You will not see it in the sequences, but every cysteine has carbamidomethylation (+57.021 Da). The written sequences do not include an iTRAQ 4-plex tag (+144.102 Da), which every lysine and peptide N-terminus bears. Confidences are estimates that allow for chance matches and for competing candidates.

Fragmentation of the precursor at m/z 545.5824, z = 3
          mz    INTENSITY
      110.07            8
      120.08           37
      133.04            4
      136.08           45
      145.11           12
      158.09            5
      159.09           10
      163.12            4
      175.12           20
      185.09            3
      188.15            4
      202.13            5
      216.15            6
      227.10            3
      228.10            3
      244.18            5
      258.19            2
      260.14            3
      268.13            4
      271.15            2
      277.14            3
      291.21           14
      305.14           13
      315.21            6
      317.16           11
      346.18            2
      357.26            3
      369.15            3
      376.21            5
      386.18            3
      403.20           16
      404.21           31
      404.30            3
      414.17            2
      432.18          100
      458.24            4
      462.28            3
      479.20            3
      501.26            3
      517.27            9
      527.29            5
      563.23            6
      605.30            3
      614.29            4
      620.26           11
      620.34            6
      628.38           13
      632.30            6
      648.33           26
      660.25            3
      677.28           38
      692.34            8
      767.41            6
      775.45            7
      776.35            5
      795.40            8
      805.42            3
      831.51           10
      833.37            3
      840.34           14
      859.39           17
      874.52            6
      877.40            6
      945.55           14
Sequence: CVPFFYGGCGGNR
Assignment confidence: near certain, 99%
Modifications: only the fixed ones
Chemical formula: C69[13C]3H103N20[15N]O19S2
Theoretical neutral mass: 1633.7252 Da
Mass error: +0.1 ppm
Matched intensity: 49%
Residues the ladder does not order: G11-N12
Annotation:
| m/z | ion |
|---|---|
| 136.08 | imm(Y) |
| 677.28 | y7 |
| 120.08 | imm(F) |
| 404.21 | b2 |
| 648.33 | b4 |
| 175.12 | y1 |
| 403.20 | y4 |
| 840.34 | y8 |
| 305.14 | b1 |
| 145.11 | tag ion |
| 620.26 | y6 |
| 795.40 | b5 |
| 620.34 | a4 |
| 563.23 | y5 |
| 767.41 | a5 |
| 158.09 | y1-NH3 |
| 376.21 | a2 |
| 133.04 | imm(C(cam)) |
| 386.18 | y4-NH3 |
| 501.26 | b3 |
| 277.14 | a1 |
| 660.25 | y7-NH3 |
| 271.15 | y2-H2O |
| 346.18 | y3 |

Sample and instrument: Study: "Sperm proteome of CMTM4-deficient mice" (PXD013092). The sample was obtained from Mus musculus. Experimental condition: material: sperm; itraq mix: Cmtm4 knockout and wild type. The proteins had been digested by trypsin. What were the spectra measured on? Q Exactive.